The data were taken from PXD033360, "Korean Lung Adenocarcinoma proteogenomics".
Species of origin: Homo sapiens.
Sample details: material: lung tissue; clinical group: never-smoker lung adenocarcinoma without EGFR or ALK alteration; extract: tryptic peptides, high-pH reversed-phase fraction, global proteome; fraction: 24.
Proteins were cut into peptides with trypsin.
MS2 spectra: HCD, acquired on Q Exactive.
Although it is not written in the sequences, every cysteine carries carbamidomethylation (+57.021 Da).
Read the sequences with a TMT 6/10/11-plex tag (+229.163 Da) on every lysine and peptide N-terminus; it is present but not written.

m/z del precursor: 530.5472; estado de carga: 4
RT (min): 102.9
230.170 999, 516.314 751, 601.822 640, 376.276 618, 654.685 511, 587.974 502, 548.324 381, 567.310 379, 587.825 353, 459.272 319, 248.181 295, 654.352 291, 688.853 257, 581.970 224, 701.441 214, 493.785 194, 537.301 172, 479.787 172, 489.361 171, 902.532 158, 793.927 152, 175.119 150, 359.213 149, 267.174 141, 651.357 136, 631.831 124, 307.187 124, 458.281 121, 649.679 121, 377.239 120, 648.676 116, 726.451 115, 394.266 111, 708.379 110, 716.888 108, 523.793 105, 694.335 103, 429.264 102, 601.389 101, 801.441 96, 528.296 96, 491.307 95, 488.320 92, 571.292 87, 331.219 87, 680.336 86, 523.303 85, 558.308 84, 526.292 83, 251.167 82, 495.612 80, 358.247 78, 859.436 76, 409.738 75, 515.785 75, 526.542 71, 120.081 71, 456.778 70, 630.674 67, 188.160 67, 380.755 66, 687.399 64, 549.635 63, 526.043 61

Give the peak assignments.
376.276 y1
491.307 y2
548.324 y3
409.738 y5++
459.272 y6++
523.793 y7++
567.310 y8++
631.831 y9++
688.853 y10++
793.927 y12++
377.239 b1
267.174 b2++
429.264 b5++
493.785 b6++
537.301 b7++
601.822 b8++
651.357 b9++
708.379 b10++
581.970 b13+++
687.399 y4-NH3
801.441 y5-NH3
558.308 y8-H2O++
680.336 y10-NH3++
516.314 b2-NH3
307.187 b3-NH3++
726.451 b4-NH3
528.296 b7-H2O++
526.043 parent-H2O++++
526.292 parent-NH3++++
120.081 immonium F
230.170 cleaved tag
526.542 parent-NH3++++ 13C

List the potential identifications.
FRPLNESEVNRGDK - 99%

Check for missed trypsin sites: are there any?
Cleavage did not occur after R11; the total is 1.